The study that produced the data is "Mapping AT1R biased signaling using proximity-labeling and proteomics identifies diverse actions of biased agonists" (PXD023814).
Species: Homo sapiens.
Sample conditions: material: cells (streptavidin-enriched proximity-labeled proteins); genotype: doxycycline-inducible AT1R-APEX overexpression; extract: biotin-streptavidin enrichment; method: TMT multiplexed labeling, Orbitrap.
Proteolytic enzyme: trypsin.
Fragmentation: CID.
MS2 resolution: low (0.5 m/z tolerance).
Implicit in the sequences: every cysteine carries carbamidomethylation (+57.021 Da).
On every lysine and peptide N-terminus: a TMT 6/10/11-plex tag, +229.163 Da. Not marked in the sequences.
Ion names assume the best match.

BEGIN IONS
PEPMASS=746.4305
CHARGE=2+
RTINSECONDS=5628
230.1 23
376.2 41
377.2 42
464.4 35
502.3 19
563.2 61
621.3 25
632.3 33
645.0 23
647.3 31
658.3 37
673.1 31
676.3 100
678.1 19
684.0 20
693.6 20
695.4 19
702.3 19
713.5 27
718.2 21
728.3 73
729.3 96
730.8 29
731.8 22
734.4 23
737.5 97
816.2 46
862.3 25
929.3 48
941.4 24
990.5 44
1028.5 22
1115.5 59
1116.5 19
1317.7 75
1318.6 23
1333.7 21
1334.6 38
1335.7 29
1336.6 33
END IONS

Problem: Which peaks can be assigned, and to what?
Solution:
y4: 502.3
y6 +WQ: 816.2
y7 +I: 929.3
y8 +V: 1028.5
y9 +S: 1115.5
b1 +F: 377.2
b2 +S: 464.4
b3 +V: 563.2
b4 +I: 676.3
b5 +W: 862.3
b6 +Q: 990.5
b9 +LVD: 1317.7
b4-H2O: 658.3
prec-H2O++: 737.5
y9 13C: 1116.5
b9 13C: 1318.6

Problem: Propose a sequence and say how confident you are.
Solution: FSVIWQLVDR
Reliability: 0.99

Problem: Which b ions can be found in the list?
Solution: b1, b2, b3, b4, b5, b6 and b9.

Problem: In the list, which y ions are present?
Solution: y4, y6, y7, y8 and y9.

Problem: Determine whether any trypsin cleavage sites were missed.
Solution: No.

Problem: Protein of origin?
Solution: Immunoglobulin superfamily member 3 (IGSF3, O75054), residues 444 to 453.